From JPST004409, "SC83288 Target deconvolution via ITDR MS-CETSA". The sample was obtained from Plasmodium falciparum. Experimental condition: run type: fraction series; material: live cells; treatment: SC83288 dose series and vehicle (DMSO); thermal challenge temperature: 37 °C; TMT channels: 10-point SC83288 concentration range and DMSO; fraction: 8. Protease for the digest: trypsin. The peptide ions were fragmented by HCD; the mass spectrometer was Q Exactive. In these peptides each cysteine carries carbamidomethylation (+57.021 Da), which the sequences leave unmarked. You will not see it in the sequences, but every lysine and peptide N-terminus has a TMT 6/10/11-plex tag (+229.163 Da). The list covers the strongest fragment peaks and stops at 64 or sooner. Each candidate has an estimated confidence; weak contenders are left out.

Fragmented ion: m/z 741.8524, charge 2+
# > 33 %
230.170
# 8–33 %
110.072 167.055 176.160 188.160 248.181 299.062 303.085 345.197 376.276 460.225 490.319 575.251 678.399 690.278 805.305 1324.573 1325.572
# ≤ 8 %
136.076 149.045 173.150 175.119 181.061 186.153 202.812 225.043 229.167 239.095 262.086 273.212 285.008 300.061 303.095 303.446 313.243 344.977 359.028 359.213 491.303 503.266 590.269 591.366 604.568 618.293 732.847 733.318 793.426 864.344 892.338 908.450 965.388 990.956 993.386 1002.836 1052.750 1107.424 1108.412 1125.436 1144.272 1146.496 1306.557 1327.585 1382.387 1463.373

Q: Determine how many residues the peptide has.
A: Peptide length = 9 residues.

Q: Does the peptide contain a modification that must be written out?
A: No reportable modification.

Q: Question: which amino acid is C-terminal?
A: Lysine, i.e. K.

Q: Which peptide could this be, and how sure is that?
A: DDDDDSTNK
Probability: 99%

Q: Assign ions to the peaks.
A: [(230.170, "cleaved tag"), (345.197, "b1"), (376.276, "y1"), (460.225, "b2"), (490.319, "y2"), (575.251, "b3"), (591.366, "y3"), (678.399, "y4"), (690.278, "b4"), (732.847, "prec-H2O++"), (793.426, "y5"), (805.305, "b5"), (864.344, "a6"), (892.338, "b6"), (908.450, "y6"), (965.388, "a7"), (993.386, "b7"), (1107.424, "b8")]

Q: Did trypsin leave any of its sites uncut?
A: Missed cleavages: none.

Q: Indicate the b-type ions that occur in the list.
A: b1, b2, b3, b4, b5, b6, b7 and b8.